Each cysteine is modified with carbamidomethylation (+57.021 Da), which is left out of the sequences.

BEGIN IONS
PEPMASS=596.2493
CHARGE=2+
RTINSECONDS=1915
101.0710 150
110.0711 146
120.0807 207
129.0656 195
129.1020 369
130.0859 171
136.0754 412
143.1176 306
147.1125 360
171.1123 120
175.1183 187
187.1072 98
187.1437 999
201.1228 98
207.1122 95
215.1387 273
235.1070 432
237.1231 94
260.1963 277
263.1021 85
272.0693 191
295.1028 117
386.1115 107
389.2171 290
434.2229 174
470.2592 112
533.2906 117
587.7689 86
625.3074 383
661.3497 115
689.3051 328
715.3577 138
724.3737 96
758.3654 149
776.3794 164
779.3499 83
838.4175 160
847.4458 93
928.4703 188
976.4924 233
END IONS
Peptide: ECNVGFM(+15.99)YR
Confidence: 90%
Also possible: none
Molecular formula: C50H74N14O16S2 | Calculated monoisotopic mass: 1190.4849 Da | Share of listed intensity explained: 25% | Bond coverage: 2 of 8 | Protein match: Metalloendopeptidase (LOC116308605, A0A6P8J4F4) | Observed mass: 1190.484 Da
Assigned peaks:
y1	175.12
y5	689.31
y5-CH4SO	625.31
y6-CH4SO	724.37
y7-CH4SO	838.42
b2-H2O	272.07
b3-H2O	386.11
F immonium	120.08
Y immonium	136.08

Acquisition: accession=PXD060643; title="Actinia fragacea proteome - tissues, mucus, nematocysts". Biological source: Actinia fragacea. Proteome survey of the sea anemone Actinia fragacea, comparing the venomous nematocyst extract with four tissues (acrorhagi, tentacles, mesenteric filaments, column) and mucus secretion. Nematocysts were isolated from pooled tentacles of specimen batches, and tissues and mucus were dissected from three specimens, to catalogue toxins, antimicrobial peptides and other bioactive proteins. Experimental condition: material: nematocysts; extract: SDT buffer protein extract, trypsin digest. The enzyme used for digestion was trypsin. The mass spectrometer used for acquisition was Q Exactive HF.